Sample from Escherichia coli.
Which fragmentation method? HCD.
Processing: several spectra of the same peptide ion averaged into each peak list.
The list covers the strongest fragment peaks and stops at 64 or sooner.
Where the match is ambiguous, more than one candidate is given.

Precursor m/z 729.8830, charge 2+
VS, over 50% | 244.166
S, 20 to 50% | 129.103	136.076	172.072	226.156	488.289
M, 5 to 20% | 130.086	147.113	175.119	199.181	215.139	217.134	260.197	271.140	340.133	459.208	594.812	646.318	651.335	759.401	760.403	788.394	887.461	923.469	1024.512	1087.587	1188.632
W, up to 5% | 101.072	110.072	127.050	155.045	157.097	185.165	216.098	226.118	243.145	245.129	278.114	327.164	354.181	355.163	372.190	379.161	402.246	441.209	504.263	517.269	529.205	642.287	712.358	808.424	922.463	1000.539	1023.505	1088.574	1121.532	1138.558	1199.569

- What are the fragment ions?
  147.113,y1+ +K
260.197,y2+ +I
504.263,y4+ +DE
651.335,y5+ +F
788.394,y6+ +H
887.461,y7+ +V
1000.539,y8+ +L
1087.587,y9+ +S
1188.632,y10+ +T
594.812,y10++
172.072,b2+ +GN
271.140,b3+ +V
372.190,b4+ +T
808.424,b8+
1199.569,b11+ +FDE
129.103,y1-H2O+
130.086,y1-NH3+
155.045,b2-NH3+
354.181,b4-H2O+
355.163,b4-NH3+
441.209,b5-H2O+
243.145,a3+
529.205,int(HFDE)
110.072,H immonium
1088.574,y9+ 13C

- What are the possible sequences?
  GNVTSLVHFDEIK 0.99